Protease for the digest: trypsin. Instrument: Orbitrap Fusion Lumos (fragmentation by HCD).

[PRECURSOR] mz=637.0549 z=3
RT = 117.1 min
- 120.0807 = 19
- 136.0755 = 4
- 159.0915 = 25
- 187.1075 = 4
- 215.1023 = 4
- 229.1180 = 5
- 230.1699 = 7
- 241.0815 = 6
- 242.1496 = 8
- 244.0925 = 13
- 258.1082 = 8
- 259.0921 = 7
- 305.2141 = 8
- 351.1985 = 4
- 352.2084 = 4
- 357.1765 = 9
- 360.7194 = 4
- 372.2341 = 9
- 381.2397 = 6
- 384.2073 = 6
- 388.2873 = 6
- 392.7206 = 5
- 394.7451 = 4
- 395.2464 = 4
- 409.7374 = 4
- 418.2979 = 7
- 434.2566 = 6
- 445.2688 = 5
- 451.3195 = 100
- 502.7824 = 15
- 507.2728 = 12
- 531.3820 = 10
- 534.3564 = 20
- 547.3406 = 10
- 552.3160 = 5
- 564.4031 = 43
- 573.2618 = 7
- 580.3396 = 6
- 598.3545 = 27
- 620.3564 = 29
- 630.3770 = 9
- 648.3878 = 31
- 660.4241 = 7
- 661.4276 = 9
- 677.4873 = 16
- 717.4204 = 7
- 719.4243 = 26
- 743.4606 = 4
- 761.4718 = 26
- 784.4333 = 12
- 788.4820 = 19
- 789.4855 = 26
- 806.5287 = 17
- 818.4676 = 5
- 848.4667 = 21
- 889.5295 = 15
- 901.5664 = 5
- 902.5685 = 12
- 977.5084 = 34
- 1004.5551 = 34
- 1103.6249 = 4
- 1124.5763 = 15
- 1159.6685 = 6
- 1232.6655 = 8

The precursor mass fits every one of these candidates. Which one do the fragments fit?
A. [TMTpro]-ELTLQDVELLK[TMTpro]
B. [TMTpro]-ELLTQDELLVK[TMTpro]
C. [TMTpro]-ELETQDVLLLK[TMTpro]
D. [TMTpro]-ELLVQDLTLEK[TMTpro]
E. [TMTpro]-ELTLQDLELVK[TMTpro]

[TMTpro]-ELTLQDVELLK[TMTpro], option A. Per candidate, the matched b and y ions number 12 for A, 7 for B, 6 for C, 4 for D and 7 for E.

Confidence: very strong
Annotated peaks: 451.3195: y(1); 564.4031: y(2); 677.4873: y(3); 806.5287: y(4); 434.2566: b(1); 547.3406: b(2); 648.3878: b(3); 761.4718: b(4); 889.5295: b(5); 1004.5551: b(6); 1103.6249: b(7); 1232.6655: b(8); 630.3770: b(3)-H2O; 743.4606: b(4)-H2O; 357.1765: int. LQD; 305.2141: intact tag
Apparently also in the isolation window: [TMTpro]-SDLVEEFWM[Oxidation]K[TMTpro] [z=3] - 507.2728: b(2); 598.3545: y(2); 620.3564: b(3); 719.4243: b(4); 784.4333: y(3); 848.4667: b(5); 977.5084: b(6); 1124.5763: b(7)